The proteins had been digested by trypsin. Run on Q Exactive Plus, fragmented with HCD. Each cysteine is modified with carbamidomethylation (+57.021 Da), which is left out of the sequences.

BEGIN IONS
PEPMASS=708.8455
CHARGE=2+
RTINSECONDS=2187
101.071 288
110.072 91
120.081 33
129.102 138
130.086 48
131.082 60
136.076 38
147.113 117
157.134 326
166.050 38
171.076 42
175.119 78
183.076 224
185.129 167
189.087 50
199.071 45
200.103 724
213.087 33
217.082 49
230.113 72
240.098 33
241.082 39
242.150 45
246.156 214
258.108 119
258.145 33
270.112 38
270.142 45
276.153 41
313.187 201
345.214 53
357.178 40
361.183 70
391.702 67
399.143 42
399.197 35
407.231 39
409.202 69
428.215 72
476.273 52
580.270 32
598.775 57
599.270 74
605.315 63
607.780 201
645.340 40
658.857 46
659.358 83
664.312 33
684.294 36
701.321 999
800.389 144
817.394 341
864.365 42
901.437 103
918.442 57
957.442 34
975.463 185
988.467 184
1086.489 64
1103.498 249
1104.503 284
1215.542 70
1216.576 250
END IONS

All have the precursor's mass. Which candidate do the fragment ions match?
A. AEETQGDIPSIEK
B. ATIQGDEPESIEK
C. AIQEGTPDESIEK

It is C, AIQEGTPDESIEK. b and y ions matched in the spectrum: 3 for A, 4 for B and 11 for C.

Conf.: secure, 99%
Fragment ions: 101.07 is Imm-Q, 129.10 is y1-H2O, 130.09 is y1-NH3, 147.11 is y1, 157.13 is a2, 185.13 is b2, 258.15 is y2-H2O, 276.15 is y2, 313.19 is b3, 409.20 is y7^2, 476.27 is y4, 605.32 is y5, 607.78 is y11-H2O^2, 817.39 is y7, 918.44 is y8, 975.46 is y9, 1086.49 is y10-H2O, 1104.50 is y10, 1215.54 is y11-NH3
Likely also present: AQLDSTVPQDDAR (2+), giving 175.12 is y1, 200.10 is b2, 246.16 is y2, 361.18 is y3, 428.22 is b4, 701.32 is y6, 800.39 is y7, 901.44 is y8, 988.47 is y9, 1103.50 is y10, 1216.58 is y11